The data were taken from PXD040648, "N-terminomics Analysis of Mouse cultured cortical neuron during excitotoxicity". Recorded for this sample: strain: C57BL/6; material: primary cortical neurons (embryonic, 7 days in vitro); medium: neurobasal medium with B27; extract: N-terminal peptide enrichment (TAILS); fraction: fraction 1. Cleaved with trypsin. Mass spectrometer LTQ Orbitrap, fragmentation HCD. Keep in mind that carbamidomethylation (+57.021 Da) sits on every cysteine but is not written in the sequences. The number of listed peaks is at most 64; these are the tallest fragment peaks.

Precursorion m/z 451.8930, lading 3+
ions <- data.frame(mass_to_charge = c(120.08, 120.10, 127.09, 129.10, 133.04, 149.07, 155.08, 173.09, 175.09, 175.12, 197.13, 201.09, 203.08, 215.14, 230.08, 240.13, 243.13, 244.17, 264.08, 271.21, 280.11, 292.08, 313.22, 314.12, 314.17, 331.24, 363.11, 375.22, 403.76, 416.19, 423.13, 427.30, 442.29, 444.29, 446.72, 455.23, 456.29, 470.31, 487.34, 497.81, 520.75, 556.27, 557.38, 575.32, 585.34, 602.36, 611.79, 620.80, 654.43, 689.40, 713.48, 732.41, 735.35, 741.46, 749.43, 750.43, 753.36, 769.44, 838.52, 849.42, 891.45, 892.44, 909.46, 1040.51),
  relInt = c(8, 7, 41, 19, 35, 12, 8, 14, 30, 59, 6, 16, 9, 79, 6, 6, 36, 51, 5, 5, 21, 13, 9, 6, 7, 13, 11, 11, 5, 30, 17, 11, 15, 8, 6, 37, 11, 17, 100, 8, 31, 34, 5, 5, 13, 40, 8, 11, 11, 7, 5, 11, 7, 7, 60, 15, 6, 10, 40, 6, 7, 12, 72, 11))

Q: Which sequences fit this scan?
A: LEAMCFDGVK(me2)R [good]

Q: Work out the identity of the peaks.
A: 175.12 = y1 | 331.24 = y2 | 487.34 = y4 | 244.17 = y4++ | 602.36 = y5 | 749.43 = y6 | 375.22 = y6++ | 909.46 = y7 | 455.23 = y7++ | 1040.51 = y8 | 520.75 = y8++ | 556.27 = y9++ | 620.80 = y10++ | 243.13 = b2 | 314.17 = b3 | 470.31 = y4-NH3 | 585.34 = y5-NH3 | 732.41 = y6-NH3 | 891.45 = y7-H2O | 892.44 = y7-NH3 | 446.72 = y7-NH3++ | 611.79 = y10-H2O++ | 215.14 = a2 | 173.09 = internal-EA-CO | 175.09 = internal-AM-CO | 201.09 = internal-EA | 203.08 = internal-AM | 264.08 = internal-MC-CO | 292.08 = internal-MC | 313.22 = internal-GVK(me2) | 363.11 = internal-AMC | 423.13 = internal-CFD | 120.08 = Imm-F | 133.04 = Imm-C(cam)

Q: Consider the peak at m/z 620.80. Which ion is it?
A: m/z: 620.80 | Ion: y10++ | Description: the last 10 residues (EAMCFDGVKR), charge 2+

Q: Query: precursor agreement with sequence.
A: We calculate m/z 451.8933, so the error is -0.7 ppm.

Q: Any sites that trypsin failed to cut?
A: The peptide contains none.